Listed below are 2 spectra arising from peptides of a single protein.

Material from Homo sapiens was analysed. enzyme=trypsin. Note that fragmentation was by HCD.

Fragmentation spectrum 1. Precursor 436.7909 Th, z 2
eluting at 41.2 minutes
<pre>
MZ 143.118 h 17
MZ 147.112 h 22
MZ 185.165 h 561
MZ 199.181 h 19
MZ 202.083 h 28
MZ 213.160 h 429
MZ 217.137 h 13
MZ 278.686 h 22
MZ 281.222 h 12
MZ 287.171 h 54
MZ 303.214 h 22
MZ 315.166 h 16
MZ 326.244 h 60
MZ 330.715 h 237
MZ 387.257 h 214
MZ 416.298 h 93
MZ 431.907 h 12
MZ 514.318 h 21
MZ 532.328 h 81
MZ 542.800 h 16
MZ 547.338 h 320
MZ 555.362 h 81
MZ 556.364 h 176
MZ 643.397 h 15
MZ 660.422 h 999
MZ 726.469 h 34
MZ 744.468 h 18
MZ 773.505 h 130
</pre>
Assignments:
147.112 → y1 +K
303.214 → y2 +R
416.298 → y3 +L
547.338 → y4 +M
660.422 → y5 +L
330.715 → y5++
773.505 → y6 +L
387.257 → y6++
213.160 → b2 +VL
326.244 → b3 +L
726.469 → b6 +MLR
643.397 → y5-NH3
185.165 → a2
514.318 → internal LMLR
Interpretation: VLLMLRK
Confidence in the match: 0.99

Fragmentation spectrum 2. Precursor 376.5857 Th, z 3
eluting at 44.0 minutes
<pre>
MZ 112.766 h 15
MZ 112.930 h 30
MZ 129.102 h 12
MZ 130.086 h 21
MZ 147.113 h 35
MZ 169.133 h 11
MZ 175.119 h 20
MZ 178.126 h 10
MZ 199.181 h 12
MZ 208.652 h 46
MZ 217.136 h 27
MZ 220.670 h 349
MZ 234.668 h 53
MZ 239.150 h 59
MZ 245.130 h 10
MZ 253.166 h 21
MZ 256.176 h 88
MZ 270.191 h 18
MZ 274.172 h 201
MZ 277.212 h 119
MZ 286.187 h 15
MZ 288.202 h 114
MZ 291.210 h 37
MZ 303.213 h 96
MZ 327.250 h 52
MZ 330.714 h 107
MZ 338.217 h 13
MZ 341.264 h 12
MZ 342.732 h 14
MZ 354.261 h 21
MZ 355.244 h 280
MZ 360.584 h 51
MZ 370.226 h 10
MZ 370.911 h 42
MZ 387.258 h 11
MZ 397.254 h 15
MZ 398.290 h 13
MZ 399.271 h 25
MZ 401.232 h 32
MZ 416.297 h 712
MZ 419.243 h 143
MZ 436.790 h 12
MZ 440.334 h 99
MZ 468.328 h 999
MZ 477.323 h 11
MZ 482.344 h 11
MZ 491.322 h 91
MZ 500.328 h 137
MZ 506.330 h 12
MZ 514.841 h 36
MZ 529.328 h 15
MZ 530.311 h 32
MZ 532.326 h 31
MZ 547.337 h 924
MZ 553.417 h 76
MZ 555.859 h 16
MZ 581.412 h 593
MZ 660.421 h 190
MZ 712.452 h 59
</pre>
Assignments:
147.113 → y1 +K
303.213 → y2 +R
416.297 → y3 +L
208.652 → y3++
547.337 → y4 +M
274.172 → y4++
660.421 → y5 +L
330.714 → y5++
387.258 → y6++ +L
436.790 → y7++ +V
514.841 → y8++ +R
256.176 → b2 +VR
355.244 → b3 +V
178.126 → b3++
468.328 → b4 +L
234.668 → b4++
581.412 → b5 +L
291.210 → b5++
712.452 → b6 +M
491.322 → b8++ +LR
129.102 → y1-H2O
130.086 → y1-NH3
286.187 → y2-NH3
398.290 → y3-H2O
399.271 → y3-NH3
529.328 → y4-H2O
530.311 → y4-NH3
506.330 → y8-NH3++
239.150 → b2-NH3
338.217 → b3-NH3
327.250 → a3
440.334 → a4
553.417 → a5
370.911 → prec-NH3+++
217.136 → internal LM-CO
245.130 → internal LM
270.191 → internal LR
401.232 → internal MLR
482.344 → internal RVLL
Interpretation: VRVLLMLRK
Confidence in the match: 0.99

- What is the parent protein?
  Beta-catenin-interacting protein 1 (CTNNBIP1, Q9NSA3).

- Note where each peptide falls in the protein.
  VRVLLMLRK (20-28), VLLMLRK (22-28).

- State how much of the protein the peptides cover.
  They cover 11% of the protein, 9 of its 81 residues.